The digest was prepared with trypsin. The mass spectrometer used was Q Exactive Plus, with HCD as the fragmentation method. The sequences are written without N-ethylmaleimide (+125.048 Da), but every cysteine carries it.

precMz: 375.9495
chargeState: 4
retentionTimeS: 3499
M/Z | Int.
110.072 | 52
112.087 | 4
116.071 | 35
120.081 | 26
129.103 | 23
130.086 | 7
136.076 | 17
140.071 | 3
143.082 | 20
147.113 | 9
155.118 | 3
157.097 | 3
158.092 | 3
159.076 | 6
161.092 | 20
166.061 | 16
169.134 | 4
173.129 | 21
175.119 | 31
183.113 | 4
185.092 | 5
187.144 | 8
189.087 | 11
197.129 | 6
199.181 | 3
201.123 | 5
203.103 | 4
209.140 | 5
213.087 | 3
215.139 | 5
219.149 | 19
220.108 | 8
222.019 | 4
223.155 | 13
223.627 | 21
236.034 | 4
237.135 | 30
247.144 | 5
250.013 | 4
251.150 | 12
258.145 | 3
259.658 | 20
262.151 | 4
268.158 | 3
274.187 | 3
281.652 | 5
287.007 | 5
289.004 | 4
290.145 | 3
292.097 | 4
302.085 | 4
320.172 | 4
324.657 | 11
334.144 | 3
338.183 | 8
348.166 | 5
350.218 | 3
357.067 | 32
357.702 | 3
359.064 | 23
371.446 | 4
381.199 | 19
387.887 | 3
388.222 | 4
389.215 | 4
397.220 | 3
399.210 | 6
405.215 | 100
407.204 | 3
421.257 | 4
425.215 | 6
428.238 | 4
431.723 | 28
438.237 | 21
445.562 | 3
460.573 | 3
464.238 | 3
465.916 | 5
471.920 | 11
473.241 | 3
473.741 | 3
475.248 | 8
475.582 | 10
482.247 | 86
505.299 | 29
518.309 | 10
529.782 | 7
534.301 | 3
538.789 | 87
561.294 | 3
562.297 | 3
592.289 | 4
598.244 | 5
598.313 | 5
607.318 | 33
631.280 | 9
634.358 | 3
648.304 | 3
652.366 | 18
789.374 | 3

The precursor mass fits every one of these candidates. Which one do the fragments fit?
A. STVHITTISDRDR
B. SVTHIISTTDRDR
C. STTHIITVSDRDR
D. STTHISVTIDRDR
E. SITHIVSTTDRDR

Option A. Counting the matched b and y ions gives 15 for A, 9 for B, 8 for C, 6 for D and 6 for E.

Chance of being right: 99%
Peak labels:
y10 3+ 405.215
y9 2+ 538.789
y8 2+ 482.247
Imm-H 110.072
y10 2+ 607.318
y1 175.119
internal-VH 237.135
y7 2+ 431.723
y3 2+ 223.627
internal-TV-CO 173.129
y11 3+ 438.237
a2 161.092
y6 2+ 381.199
internal-HI-CO 223.155
internal-HI 251.150
y5 2+ 324.657
b2 189.087
y12 3+ 471.920
y5-NH3 631.280
internal-TVH 338.183
internal-IT-CO 187.144
y9-H2O 2+ 529.782
internal-IT-H2O 197.129
b4 425.215
internal-IT 215.139
y10-H2O 2+ 598.313
internal-TV 201.123
internal-VH-CO 209.140
internal-TT-H2O 185.092
internal-TT 203.103
Imm-R-NH3 112.087
y3-H2O 428.238
internal-TV-H2O 183.113
internal-TVH-H2O 320.172
p-H2O 4+ 371.446
b4-H2O 407.204
a4 397.220
y1-NH3 158.092
internal-VHI 350.218
y8-H2O 2+ 473.241
y2 290.145
y5 648.304